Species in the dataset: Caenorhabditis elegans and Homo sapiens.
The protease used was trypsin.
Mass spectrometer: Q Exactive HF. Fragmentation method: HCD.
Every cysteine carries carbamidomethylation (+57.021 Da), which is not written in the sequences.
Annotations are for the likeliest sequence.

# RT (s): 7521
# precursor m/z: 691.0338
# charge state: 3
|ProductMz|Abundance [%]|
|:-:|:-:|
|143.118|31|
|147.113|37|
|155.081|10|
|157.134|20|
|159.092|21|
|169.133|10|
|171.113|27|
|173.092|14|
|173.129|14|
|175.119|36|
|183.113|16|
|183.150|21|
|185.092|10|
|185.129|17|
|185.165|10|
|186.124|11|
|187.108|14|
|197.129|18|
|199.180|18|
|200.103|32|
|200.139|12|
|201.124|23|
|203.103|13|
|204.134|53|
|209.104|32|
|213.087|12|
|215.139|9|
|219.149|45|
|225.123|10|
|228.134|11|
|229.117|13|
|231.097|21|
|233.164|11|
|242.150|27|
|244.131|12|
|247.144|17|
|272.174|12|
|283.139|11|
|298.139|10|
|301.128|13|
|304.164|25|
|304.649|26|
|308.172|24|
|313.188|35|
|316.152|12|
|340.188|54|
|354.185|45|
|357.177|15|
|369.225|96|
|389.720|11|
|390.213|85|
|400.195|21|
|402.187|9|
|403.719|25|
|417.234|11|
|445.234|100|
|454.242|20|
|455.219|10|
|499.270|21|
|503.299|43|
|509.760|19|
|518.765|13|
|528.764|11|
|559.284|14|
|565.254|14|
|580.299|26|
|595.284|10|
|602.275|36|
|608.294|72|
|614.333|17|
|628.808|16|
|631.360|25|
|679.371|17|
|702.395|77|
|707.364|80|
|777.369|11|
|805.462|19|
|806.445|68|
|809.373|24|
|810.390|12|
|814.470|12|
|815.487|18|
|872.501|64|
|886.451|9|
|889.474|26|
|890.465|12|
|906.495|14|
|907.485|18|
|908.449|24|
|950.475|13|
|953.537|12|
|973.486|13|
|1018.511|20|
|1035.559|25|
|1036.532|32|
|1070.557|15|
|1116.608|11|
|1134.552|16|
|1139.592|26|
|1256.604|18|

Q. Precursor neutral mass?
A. 2070.080 Da, found by subtracting 1.00728 from the m/z and multiplying the difference by 3.

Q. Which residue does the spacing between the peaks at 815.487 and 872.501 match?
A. For a gap of 57.014, the match is glycine (G), with residue mass 57.021.

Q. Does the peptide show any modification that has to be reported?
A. None.

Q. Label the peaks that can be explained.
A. internal GI-CO = 143.118, y1 = 147.113, internal IA-CO = 157.134, W immonium = 159.092, internal GI = 171.113, internal VT-CO = 173.129, internal VT-H2O = 183.113, internal IA = 185.129, y2-H2O = 186.124, y2-NH3 = 187.108, internal AQ = 200.103, internal VT = 201.124, internal TE-CO = 203.103, y2 = 204.134, b2 = 209.104, internal TE-H2O = 213.087, internal TE = 231.097, internal QL = 242.150, internal HY = 301.128, b5^2 = 304.649, b3 = 308.172, internal IAQ = 313.188, b6^2 = 354.185, y3 = 390.213, internal VHY = 400.195, b7^2 = 403.719, a4 = 417.234, b4 = 445.234, b8^2 = 454.242, internal VHYV = 499.270, y4 = 503.299, b9-H2O^2 = 509.760, b9^2 = 518.765, a5 = 580.299, b5 = 608.294, y5-NH3 = 614.333, b11^2 = 628.808, y5 = 631.360, a6 = 679.371, y6 = 702.395, b6 = 707.364, y7 = 815.487, y8 = 872.501, b8-H2O = 889.474, b8 = 907.485, b9-H2O = 1018.511, y9 = 1035.559, b9 = 1036.532, b11 = 1256.604

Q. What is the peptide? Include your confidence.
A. AHVHYVVTEYGIAQLWGK (99%)